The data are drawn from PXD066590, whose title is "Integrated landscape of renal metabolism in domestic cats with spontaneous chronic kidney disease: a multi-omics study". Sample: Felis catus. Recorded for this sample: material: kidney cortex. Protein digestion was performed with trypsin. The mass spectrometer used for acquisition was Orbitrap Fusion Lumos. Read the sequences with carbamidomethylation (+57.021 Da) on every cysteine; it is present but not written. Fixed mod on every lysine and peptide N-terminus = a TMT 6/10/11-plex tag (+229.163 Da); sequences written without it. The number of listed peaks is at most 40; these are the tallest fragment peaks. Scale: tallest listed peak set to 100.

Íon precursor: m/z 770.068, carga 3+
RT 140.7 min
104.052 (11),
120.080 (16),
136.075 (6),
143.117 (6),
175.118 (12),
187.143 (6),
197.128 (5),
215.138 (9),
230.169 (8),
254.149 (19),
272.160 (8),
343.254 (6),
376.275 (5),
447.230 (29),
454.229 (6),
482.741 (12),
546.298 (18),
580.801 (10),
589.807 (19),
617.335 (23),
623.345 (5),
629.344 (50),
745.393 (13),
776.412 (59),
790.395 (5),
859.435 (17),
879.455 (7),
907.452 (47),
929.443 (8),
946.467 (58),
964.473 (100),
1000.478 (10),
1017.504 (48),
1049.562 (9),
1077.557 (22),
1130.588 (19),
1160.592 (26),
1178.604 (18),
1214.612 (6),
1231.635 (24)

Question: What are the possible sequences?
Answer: LGNDFMGITLASNQAVSNAR
Certainty: very strong

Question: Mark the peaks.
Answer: 104.052: imm. M, 120.080: imm. F, 175.118: y1, 187.143: internal-IT-CO, 197.128: internal-IT-H2O, 215.138: internal-IT, 230.169: whole tag, 254.149: internal-GIT-H2O, 272.160: internal-GIT, 343.254: b1, 447.230: y4, 546.298: y5, 617.335: y6, 629.344: b4, 745.393: y7, 776.412: b5, 859.435: y8, 879.455: a6, 907.452: b6, 929.443: y9-NH3, 946.467: y9, 964.473: b7, 1000.478: y10-NH3, 1017.504: y10, 1049.562: a8, 1077.557: b8, 1130.588: y11, 1160.592: b9-H2O, 1178.604: b9, 1214.612: y12-NH3, 1231.635: y12

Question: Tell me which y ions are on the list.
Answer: y1, y4, y5, y6, y7, y8, y9, y10, y11 and y12.

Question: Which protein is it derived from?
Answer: VOC domain-containing protein (CALB2, A0ABI8ANG1), residues 89 to 108.